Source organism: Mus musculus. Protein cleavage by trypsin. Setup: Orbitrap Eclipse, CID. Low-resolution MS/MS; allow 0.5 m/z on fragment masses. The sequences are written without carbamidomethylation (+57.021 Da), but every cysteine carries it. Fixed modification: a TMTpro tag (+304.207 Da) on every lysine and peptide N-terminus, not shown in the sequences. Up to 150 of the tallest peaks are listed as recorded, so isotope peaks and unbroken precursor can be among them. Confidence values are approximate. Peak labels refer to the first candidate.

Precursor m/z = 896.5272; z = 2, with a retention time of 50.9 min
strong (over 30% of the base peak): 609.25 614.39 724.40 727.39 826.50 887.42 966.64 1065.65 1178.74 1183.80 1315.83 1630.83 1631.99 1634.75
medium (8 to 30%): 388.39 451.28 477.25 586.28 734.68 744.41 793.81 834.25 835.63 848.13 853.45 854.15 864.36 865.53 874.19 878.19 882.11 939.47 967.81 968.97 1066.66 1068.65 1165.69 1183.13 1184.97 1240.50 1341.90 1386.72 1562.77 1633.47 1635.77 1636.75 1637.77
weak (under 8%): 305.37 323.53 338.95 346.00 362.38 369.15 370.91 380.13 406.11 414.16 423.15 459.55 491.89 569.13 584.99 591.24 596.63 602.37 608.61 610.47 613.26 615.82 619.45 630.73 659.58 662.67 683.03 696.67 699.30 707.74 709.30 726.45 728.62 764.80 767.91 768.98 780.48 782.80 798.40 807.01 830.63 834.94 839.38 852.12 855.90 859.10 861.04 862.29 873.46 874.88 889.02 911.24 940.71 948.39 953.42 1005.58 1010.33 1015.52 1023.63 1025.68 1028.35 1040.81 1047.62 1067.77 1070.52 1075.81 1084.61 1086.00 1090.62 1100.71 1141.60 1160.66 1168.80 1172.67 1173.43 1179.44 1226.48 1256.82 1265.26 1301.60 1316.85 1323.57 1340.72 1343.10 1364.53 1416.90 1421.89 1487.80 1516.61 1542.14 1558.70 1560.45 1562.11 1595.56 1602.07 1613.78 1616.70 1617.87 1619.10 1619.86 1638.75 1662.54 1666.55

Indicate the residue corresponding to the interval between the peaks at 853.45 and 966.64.
The gap comes to 113.19. The residue that fits is leucine or isoleucine (L/I), residue mass 113.08.

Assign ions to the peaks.
451.28 y1, 609.25 y3, 724.40 y4, 853.45 y5, 966.64 y6, 1065.65 y7, 1178.74 y8, 1315.83 y9, 1386.72 y10, 477.25 b2, 614.39 b3, 727.39 b4, 826.50 b5, 939.47 b6, 1068.65 b7, 1183.80 b8, 1240.50 b9, 1341.90 b10, 1047.62 y7-H2O, 1160.66 y8-H2O, 1165.69 b8-H2O, 586.28 a3, 887.42 p-H2O++, 967.81 y6 iso1, 1066.66 y7 iso1, 1184.97 b8 iso1, 1316.85 y9 iso1, 1343.10 b10 iso1

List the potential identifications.
1. TAHIVLEDGTK (0.99)

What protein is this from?
Carbamoyl-phosphate synthase [ammonia], mitochondrial (Cps1, Q8C196), residues 45 to 55.

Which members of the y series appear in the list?
y1, y3, y4, y5, y6, y7, y8, y9 and y10.